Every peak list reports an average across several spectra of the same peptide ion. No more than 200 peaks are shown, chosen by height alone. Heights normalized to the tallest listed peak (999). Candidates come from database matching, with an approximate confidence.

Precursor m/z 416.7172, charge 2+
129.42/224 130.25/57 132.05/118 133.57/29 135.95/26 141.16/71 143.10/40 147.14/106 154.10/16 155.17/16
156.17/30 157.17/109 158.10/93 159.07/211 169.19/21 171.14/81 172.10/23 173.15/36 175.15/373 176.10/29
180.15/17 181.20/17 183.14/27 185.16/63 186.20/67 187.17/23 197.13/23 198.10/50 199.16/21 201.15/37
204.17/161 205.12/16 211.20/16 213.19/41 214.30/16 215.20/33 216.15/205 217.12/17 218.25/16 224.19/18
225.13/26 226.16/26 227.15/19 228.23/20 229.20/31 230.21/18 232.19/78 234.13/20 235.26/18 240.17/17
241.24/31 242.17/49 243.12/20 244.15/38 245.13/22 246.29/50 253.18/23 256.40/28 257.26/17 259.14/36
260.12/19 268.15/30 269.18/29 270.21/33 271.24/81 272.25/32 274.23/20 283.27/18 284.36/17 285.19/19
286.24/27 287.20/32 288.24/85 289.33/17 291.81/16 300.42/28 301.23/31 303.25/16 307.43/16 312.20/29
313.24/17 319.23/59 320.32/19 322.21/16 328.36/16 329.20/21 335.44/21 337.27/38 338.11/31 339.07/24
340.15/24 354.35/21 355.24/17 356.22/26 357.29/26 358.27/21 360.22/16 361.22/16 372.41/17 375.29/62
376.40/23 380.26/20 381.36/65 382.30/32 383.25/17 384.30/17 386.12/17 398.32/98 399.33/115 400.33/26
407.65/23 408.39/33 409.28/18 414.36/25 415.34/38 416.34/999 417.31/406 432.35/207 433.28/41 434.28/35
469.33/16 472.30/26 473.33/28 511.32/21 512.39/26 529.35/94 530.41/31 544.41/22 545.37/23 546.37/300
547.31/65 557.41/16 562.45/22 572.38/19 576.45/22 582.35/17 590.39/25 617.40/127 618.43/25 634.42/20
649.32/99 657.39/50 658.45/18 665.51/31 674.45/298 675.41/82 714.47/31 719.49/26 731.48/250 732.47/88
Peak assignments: 175.15 = y1, 288.24 = y2, 375.29 = y3, 432.35 = y4, 546.37 = y5, 617.40 = y6, 674.45 = y7, 731.48 = y8, 159.07 = b2, 216.15 = b3, 287.20 = b4, 545.37 = b7, 157.17 = y1-H2O, 270.21 = y2-H2O, 271.24 = y2-NH3, 529.35 = y5-NH3, 657.39 = y7-NH3, 141.16 = b2-H2O, 198.10 = b3-H2O, 433.28 = y4+i, 530.41 = y5-NH3+i, 547.31 = y5+i, 618.43 = y6+i, 675.41 = y7+i, 732.47 = y8+i
First choice: TGGANGSIR, probability 99%
Intensity explained: 35%; Bond coverage: 8 of 8; Residues whose order the peaks leave open: none

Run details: The sample was obtained from Zea mays. Fragmented using HCD. Fragment tolerance: 0.5 m/z.